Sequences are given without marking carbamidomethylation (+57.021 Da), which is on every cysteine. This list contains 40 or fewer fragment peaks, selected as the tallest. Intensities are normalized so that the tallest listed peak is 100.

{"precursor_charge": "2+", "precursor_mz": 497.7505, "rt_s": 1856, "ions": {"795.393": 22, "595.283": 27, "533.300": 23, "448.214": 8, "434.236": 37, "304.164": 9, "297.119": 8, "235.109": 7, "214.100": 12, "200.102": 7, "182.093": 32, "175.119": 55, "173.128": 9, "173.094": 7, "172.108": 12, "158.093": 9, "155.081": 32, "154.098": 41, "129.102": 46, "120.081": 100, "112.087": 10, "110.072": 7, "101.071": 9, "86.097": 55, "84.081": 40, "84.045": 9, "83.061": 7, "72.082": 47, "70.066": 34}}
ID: QATVFGSER
Match probability: 0.99
Chemical formula: C42H67N13O15 | Explained intensity: 55% | Cleavages seen: 5 of 8 | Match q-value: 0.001 | Observed mass: 993.486 Da | Stretches of unproven order: Q1-A2, T3-V4, G6-S7
Peaks accounted for:
mz,ion
175.119,y1
304.164,y2
448.214,y4
595.283,y5
795.393,y7
200.102,b2
158.093,y1-NH3
182.093,b2-H2O
101.071,a1
172.108,a2
155.081,AT-H2O internal
173.094,AT internal
72.082,immonium V
84.045,immonium E-H2O
112.087,immonium R-NH3
120.081,immonium F

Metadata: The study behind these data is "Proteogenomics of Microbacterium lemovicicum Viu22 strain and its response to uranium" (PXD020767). Sample: Microbacterium sp. LEw-1055. Recorded for this sample: strain: Viu22. Protein digestion was performed with trypsin. Data acquired on Q Exactive HF.